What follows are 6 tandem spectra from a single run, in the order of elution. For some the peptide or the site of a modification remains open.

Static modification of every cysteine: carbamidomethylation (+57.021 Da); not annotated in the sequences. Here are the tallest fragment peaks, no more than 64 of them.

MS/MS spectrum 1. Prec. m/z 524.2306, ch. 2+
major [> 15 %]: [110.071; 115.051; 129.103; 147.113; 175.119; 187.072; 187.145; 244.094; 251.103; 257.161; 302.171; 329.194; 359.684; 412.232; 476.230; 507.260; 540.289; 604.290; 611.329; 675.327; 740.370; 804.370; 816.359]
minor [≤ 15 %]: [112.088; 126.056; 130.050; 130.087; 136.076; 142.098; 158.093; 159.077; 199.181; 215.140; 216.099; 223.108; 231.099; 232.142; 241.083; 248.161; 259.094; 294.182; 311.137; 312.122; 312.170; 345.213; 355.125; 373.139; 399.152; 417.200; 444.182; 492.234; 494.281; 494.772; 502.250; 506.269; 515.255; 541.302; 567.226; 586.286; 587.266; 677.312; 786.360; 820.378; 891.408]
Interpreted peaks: 112.088 imm. R-NH3, 115.051 b2+, 158.093 y1-NH3+, 175.119 y1+, 216.099 a3+, 232.142 y2+, 244.094 b3+, 312.170 y3-NH3+, 329.194 y3+, 355.125 b4-H2O+, 373.139 b4+, 412.232 y4-CH4SO+, 476.230 y4+, 492.234 precursor-CH4SO++, 540.289 y5-CH4SO+, 587.266 y5-NH3+, 604.290 y5+, 611.329 y6-CH4SO+, 675.327 y6+, 740.370 y7-CH4SO+, 786.360 y7-H2O+, 804.370 y7+
Putative IDs:
1) GGEEAQM(ox)PGR: 0.99

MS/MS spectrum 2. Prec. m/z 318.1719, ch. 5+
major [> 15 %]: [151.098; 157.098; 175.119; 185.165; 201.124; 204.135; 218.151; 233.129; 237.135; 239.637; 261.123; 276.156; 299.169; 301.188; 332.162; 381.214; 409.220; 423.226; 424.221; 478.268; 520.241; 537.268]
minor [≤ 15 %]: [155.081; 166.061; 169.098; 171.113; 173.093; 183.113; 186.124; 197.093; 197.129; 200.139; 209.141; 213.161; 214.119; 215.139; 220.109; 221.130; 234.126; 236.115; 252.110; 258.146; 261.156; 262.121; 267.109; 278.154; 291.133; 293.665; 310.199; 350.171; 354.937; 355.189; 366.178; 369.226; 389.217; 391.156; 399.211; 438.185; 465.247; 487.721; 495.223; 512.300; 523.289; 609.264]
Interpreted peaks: 151.098 y3++, 171.113 b2+, 186.124 y2-H2O+, 204.135 y2+, 301.188 y3+
Putative IDs:
1) AVHELDNHEIKPGK: 0.60

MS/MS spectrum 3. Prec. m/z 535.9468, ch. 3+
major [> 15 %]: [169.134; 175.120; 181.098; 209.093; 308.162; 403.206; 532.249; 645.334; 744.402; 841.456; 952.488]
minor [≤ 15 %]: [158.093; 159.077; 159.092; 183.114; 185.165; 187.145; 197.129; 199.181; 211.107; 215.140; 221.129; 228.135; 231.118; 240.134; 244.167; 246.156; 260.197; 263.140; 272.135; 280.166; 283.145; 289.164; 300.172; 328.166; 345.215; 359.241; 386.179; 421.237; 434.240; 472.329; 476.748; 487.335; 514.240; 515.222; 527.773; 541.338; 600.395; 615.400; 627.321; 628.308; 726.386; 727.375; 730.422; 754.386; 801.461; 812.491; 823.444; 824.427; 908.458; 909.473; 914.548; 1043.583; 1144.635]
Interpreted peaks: 158.093 y1-NH3+, 175.120 y1+, 211.107 b2-NH3+, 228.135 b2+, 487.335 y4+, 615.400 y5+, 730.422 y6+, 801.461 y7+, 914.548 y8+, 1043.583 y9+, 1144.635 y10+
Putative IDs:
1) LNSM(ox)TELADQALKR: 0.90

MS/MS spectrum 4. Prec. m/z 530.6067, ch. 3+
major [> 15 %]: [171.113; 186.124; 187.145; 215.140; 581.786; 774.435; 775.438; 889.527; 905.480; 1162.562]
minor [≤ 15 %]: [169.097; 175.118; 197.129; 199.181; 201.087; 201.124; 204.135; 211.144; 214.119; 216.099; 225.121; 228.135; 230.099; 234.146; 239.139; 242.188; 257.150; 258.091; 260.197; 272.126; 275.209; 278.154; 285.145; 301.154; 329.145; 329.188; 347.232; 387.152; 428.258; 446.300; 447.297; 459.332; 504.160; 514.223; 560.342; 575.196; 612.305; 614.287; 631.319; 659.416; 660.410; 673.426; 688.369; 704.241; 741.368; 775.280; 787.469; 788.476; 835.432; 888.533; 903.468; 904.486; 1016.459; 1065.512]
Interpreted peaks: 186.124 int. NV-CO, 187.145 a2+, 197.129 b2-H2O+, 201.087 int. AE, 214.119 int. NV, 215.140 b2+, 228.135 int. LN, 230.099 int. PC-CO, 242.188 int. LK, 258.091 int. PC, 272.126 int. AEA, 275.209 y2+, 329.188 b3+, 387.152 int. DAEA, 428.258 b4+, 459.332 y4+, 504.160 int. PCMD, 575.196 int. PCMDA, 581.786 y10++, 631.319 y11++, 659.416 y6+, 704.241 int. PCMDAE, 774.435 y7+, 905.480 y8+, 1065.512 y9+, 1162.562 y10+
Putative IDs:
1) TLNVPCMDAEALKK: 0.99

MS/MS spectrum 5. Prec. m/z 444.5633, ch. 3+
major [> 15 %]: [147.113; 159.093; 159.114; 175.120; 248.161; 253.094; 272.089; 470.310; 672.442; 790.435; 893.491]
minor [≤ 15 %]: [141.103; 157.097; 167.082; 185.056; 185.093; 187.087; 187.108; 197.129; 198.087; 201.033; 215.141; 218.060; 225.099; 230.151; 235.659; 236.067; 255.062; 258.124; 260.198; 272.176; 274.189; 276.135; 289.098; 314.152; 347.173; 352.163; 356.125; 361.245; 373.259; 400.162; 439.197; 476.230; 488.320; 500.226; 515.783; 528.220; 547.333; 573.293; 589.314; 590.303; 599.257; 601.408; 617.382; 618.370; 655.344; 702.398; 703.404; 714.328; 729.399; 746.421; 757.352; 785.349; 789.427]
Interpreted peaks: 147.113 y1+, 159.093 imm. W, 159.114 a2+, 187.108 b2+, 197.129 int. LT-H2O, 215.141 int. LT, 225.099 int. DH-CO, 230.151 y2-H2O+, 248.161 y2+, 253.094 int. DH, 258.124 int. AW, 276.135 int. FQ, 347.173 int. FQA, 352.163 int. VDH, 361.245 y3+, 400.162 int. DHF, 439.197 b4+, 515.783 y8++, 528.220 int. DHFQ, 547.333 y4+, 573.293 y9++, 618.370 y5+, 714.328 b6+, 729.399 y6-NH3+, 746.421 y6+, 785.349 b7+, 893.491 y7+
Putative IDs:
1) SVDHFQAWLTK: 0.99
Probably mixed in: GCALSLLR [z=2] - 175.120 y1+, 218.060 b2+, 289.098 b3+, 488.320 y4+, 601.408 y5+, 672.442 y6+

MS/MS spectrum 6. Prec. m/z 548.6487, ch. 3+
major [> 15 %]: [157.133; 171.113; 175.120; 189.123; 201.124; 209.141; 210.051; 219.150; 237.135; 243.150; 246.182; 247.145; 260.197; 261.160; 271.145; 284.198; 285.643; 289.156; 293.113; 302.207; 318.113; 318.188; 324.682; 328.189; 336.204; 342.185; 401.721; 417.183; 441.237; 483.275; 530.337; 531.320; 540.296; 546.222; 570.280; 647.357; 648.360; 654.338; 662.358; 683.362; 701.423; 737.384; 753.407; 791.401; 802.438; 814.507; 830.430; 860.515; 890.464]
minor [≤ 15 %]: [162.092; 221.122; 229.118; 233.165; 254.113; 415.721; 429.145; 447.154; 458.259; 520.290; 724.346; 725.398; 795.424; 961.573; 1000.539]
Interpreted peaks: 221.122 b3++, 260.197 y2+, 284.198 int. IGL, 285.643 b4++, 342.185 b5++, 415.721 b6++, 441.237 b3+, 531.320 y5+, 570.280 b4+, 683.362 b5+, 701.423 y7+, 802.438 a6+, 814.507 y8+, 830.430 b6+, 961.573 y9+, 1000.539 b8+
Putative IDs:
1) RFHELFIGLPSSIK: 0.99

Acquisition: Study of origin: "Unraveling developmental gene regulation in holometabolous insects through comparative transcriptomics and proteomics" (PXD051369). Species: Bombyx mori. Sample details: material: whole animal; time: pupa, day 3 post-pupation; stage: pupa. The peptides result from digestion with trypsin. Recorded with HCD fragmentation (instrument: Orbitrap Exploris 480).